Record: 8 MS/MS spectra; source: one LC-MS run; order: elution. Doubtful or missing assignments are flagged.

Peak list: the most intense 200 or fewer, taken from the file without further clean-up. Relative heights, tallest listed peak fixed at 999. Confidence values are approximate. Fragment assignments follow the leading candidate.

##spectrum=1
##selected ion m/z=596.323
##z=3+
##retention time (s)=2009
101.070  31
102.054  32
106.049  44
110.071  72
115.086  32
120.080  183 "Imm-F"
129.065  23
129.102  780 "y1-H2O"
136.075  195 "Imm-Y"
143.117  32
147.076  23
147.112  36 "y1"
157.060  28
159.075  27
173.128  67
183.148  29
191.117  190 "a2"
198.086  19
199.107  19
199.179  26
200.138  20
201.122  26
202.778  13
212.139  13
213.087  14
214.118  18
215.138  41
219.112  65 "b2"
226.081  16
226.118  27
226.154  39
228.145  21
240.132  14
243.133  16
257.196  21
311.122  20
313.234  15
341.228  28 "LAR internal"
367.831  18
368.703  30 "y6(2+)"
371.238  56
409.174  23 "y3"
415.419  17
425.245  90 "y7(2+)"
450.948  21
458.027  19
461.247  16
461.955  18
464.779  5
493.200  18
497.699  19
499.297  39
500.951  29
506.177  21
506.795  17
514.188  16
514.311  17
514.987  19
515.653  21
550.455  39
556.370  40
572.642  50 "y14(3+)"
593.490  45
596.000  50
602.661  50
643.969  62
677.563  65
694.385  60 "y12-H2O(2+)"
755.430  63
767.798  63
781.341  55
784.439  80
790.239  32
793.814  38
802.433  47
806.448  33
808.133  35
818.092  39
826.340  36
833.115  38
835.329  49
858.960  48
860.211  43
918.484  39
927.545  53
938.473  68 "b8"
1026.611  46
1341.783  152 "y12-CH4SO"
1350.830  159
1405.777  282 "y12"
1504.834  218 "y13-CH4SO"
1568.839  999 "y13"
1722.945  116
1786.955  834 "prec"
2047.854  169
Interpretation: AFYTLARDIKAKM(ox)DK
P(correct): 0.75
Other candidates: something unlisted, 0.25

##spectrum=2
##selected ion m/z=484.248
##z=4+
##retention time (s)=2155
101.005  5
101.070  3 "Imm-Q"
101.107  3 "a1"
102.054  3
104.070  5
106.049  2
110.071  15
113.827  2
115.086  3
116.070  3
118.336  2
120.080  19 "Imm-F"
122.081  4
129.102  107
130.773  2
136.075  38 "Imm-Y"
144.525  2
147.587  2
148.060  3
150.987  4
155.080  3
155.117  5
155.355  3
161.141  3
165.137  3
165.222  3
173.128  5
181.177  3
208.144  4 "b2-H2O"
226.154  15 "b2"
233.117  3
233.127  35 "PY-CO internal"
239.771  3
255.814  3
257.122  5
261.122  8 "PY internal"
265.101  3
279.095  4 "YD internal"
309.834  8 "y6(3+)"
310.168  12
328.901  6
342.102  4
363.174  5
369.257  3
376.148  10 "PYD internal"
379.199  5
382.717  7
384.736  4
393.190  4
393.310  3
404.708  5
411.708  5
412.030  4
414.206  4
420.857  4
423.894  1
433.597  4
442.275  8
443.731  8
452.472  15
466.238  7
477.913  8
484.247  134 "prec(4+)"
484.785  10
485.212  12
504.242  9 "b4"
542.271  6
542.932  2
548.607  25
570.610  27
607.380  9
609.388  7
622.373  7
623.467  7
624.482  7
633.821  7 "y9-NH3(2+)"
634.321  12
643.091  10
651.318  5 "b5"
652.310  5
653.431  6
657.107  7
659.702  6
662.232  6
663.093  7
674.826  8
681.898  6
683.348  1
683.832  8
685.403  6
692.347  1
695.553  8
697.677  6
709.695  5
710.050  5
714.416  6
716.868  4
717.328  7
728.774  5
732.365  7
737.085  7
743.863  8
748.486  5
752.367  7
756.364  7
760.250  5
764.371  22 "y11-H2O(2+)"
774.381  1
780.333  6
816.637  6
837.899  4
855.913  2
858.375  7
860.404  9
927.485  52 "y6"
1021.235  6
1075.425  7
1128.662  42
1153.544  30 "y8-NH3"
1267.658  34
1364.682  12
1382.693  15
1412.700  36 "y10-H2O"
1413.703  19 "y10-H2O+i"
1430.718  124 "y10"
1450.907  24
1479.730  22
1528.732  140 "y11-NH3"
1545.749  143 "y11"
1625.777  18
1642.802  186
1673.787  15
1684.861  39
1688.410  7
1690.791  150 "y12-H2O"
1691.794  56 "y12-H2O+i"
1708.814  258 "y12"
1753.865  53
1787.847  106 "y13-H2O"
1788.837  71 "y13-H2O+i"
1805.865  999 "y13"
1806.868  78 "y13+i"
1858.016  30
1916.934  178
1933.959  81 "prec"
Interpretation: KPYDFIQDRNRRYY
P(correct): 0.90
Matched intensity: 66%; Bond coverage: 6 of 13; Order not shown by the fragments: I6-D8, R9-Y14

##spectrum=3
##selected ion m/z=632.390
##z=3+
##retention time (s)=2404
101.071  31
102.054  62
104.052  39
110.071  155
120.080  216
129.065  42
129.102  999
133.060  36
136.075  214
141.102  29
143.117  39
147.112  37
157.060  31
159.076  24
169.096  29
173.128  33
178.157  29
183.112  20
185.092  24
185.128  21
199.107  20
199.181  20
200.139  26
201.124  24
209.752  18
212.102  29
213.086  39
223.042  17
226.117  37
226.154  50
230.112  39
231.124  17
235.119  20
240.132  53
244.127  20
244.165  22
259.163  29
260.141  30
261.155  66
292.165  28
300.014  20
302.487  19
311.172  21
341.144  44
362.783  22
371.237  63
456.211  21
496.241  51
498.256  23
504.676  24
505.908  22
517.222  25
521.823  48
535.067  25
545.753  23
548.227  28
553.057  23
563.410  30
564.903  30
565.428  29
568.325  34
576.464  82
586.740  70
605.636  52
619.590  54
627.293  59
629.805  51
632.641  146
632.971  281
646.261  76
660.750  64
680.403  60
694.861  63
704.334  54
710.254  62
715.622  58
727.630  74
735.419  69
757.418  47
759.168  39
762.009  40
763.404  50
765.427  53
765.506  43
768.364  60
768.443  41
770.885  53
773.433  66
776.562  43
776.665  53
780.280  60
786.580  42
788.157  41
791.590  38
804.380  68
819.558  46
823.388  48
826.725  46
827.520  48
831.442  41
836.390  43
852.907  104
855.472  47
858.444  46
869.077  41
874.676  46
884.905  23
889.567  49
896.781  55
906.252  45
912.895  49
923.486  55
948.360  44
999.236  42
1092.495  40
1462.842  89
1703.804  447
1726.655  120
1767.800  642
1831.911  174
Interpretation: no peptide assigned

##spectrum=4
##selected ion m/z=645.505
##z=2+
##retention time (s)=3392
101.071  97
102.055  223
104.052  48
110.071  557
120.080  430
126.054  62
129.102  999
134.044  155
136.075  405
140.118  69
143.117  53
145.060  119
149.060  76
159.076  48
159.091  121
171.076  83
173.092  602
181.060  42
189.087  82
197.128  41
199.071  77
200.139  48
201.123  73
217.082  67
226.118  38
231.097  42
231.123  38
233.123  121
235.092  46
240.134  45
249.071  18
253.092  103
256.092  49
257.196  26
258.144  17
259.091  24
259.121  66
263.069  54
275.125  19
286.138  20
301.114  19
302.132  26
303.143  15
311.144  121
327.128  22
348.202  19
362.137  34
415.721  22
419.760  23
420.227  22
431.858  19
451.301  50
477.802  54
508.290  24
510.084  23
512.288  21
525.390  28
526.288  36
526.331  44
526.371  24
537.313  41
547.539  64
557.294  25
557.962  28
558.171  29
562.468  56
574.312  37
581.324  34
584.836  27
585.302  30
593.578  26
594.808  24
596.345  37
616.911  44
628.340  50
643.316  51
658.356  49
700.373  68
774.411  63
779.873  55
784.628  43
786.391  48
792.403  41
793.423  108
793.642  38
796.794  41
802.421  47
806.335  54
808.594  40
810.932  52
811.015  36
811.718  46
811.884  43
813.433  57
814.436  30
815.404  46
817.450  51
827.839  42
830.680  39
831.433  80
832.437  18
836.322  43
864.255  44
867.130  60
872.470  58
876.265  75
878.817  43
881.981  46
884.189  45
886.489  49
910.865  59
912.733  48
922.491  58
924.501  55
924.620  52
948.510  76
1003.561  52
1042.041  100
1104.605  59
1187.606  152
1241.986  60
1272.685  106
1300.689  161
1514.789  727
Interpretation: no reliable match

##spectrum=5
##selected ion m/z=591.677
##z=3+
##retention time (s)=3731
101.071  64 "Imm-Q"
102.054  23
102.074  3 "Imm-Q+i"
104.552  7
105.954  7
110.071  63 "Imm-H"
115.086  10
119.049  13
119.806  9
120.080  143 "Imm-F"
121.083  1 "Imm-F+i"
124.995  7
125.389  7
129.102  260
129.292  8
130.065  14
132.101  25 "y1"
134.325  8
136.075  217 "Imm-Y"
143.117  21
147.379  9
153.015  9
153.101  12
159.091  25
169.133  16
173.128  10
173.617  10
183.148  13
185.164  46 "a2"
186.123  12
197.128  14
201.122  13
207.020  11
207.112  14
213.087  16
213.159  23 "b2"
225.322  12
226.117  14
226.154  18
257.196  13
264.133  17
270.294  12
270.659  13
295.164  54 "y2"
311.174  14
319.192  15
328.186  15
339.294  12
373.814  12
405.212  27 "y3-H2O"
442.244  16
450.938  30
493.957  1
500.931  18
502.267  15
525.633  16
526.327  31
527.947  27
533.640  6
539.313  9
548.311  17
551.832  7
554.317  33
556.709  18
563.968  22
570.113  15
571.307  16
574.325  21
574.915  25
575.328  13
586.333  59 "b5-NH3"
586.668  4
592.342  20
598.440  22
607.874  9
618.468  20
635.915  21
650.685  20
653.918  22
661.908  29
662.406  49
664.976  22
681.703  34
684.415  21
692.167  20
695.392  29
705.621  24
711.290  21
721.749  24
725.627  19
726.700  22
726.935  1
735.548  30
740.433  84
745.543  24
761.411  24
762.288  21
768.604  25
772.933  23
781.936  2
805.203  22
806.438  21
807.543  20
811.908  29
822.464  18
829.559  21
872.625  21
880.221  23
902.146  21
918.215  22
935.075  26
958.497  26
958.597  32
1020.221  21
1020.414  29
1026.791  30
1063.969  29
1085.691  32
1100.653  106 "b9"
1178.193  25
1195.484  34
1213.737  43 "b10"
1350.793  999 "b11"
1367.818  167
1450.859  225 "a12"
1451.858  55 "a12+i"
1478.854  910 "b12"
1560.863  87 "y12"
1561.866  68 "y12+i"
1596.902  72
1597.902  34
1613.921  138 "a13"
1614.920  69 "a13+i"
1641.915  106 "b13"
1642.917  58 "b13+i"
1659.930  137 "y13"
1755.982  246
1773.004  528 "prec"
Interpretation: LVSFRLIRDLHQYL
P(correct): 0.90
Matched intensity: 60%; Bond coverage: 7 of 13; Order not shown by the fragments: S3-D9

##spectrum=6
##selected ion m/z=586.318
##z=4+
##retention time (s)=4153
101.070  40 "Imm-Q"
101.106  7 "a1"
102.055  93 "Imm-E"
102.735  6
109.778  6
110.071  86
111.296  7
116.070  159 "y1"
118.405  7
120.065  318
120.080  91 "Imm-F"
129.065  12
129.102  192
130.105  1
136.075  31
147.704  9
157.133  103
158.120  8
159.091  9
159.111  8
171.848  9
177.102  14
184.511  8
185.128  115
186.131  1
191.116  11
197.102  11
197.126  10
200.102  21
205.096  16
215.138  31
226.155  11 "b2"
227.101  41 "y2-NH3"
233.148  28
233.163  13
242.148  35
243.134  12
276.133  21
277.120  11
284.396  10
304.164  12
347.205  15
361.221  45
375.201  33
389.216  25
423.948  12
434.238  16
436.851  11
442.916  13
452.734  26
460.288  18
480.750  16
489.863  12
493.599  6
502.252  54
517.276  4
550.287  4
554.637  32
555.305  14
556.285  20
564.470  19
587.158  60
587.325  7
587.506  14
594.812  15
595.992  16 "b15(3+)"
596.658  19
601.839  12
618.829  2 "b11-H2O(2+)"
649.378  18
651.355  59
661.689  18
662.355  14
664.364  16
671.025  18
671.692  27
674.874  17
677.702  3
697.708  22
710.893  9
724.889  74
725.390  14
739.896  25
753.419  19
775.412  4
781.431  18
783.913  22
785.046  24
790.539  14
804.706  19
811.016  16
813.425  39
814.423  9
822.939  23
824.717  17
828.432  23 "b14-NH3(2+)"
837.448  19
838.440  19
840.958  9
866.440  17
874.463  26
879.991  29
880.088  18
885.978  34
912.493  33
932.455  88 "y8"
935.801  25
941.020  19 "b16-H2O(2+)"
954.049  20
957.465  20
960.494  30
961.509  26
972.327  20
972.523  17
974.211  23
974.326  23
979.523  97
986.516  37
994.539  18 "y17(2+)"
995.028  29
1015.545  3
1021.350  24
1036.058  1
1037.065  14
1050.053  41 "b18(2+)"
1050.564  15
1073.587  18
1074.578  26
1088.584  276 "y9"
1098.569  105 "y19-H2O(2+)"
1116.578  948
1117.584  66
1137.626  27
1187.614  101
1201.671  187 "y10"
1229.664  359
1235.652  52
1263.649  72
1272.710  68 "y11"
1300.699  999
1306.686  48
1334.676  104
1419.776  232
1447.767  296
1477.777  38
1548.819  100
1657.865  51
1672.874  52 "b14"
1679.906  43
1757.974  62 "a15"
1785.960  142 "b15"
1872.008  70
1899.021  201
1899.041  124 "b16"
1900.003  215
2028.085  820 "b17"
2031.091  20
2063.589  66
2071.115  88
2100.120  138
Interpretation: KPEDRPTFVALRDFLLEAQP
P(correct): 0.98
Matched intensity: 25%; Bond coverage: 12 of 19; Order not shown by the fragments: K1-P2, D4-V9, D13-F14

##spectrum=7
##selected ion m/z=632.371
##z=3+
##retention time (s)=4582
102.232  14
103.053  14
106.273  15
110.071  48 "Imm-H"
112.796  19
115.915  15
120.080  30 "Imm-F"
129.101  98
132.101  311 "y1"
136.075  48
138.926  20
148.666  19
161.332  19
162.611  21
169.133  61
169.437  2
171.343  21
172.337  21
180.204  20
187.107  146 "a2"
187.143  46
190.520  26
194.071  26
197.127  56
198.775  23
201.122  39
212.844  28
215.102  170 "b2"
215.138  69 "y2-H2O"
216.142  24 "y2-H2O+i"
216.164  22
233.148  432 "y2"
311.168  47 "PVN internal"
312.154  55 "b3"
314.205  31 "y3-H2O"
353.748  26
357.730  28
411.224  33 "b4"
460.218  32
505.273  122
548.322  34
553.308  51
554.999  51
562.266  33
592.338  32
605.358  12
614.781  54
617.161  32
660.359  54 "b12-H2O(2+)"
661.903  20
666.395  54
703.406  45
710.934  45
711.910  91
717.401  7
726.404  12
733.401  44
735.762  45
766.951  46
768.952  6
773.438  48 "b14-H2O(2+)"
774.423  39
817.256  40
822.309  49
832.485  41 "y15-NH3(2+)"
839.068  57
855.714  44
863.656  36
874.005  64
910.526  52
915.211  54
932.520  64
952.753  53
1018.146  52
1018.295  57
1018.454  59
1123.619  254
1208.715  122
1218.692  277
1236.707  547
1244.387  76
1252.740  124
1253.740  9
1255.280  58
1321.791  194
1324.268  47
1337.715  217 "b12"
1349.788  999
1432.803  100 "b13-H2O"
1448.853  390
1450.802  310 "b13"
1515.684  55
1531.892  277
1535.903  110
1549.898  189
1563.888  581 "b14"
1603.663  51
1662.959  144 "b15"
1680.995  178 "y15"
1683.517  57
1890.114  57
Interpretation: VDPVNFKLLSHSLLVTL
P(correct): 0.95
Matched intensity: 33%; Bond coverage: 8 of 16; Order not shown by the fragments: V1-D2, N5-S12

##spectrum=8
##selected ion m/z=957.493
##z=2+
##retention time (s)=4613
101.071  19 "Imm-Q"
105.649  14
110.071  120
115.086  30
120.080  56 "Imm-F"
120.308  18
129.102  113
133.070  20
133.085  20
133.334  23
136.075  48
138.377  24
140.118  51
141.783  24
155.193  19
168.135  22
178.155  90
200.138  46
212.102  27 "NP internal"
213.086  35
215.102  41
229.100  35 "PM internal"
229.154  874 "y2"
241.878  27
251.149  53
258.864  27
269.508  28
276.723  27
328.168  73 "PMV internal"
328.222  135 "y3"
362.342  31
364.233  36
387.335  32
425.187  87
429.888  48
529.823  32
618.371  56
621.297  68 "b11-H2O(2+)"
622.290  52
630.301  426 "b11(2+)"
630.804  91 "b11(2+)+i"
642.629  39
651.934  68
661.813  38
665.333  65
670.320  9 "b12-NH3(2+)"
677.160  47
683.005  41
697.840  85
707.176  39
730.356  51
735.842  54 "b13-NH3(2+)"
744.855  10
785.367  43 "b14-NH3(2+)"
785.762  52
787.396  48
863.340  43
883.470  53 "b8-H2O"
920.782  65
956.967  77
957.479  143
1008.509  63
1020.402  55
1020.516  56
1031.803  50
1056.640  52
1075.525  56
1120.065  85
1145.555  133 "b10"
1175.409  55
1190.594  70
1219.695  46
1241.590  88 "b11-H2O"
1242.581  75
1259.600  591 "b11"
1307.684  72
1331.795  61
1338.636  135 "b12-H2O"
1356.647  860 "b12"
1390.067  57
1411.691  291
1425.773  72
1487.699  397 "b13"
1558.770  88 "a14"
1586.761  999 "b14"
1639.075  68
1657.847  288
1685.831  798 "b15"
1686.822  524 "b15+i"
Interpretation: EQGLFRGIEDNPMVVPL
P(correct): 0.90
Matched intensity: 64%; Bond coverage: 6 of 16; Order not shown by the fragments: E1-D10, P16-L17

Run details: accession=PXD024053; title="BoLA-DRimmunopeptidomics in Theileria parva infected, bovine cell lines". Source organism: Bos taurus. Cell lysis, BoLA-I depletion then BoLA-DR immunoaffinity capture (ILA-21), acid elution, RP-HPLC fractionation with odd/even pooling; nanoLC-MS/MS on PepMap C18, HCD top20 on Orbitrap Fusion Lumos or Q Exactive HF-X. Keep in mind that nobody digested this sample with a protease before measuring it.